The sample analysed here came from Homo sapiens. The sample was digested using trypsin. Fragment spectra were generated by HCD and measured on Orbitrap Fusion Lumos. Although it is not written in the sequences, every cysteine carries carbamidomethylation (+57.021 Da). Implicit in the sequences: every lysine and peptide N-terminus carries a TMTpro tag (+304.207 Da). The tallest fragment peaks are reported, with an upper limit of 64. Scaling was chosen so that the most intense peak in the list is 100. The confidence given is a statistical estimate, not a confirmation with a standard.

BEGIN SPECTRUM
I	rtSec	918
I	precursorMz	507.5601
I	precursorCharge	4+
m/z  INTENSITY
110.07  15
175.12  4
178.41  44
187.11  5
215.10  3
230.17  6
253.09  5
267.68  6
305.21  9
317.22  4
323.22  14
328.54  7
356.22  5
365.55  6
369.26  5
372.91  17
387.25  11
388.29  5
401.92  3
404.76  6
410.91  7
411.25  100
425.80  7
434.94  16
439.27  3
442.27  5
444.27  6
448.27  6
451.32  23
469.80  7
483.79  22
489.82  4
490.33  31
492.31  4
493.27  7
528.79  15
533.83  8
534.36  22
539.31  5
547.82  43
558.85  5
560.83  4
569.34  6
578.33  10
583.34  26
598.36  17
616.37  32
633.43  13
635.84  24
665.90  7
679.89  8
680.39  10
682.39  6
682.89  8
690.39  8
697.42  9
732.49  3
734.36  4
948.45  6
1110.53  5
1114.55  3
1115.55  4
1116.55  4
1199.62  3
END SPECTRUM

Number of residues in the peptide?
Length: 9 residues.

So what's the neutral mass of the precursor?
The m/z less the proton mass (1.00728), all multiplied by 4, is 2026.211 Da.

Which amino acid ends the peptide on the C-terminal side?
Lysine (K).

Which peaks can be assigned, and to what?
- 451.32: y1 +K
- 598.36: y2 +M[Oxidation]
- 697.42: y3 +V
- 369.26: b1++ +K
- 425.80: b2++ +I
- 490.33: b3++ +E
- 558.85: b4++ +H
- 372.91: b4+++
- 616.37: b5++ +D
- 411.25: b5+++
- 665.90: b6++ +V
- 444.27: b6+++
- 534.36: y2-CH4SO
- 633.43: y3-CH4SO
- 732.49: y4-CH4SO
- 110.07: Imm-H
- 305.21: cleaved tag

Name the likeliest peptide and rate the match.
KIEHDVVM[Oxidation]K
ID confidence: 99%

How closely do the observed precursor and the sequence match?
Compared with the calculated m/z (507.5589), the error amounts to +2.3 ppm.

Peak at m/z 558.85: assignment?
The peak at m/z 558.85 is assigned to b4++, which represents the first 4 residues (KIEH), charge 2+.

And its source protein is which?
Leydig cell tumor 10 kDa protein homolog (C19orf53, Q9UNZ5), residues 60 to 68.

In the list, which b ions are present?
b1, b2, b3, b4, b5 and b6.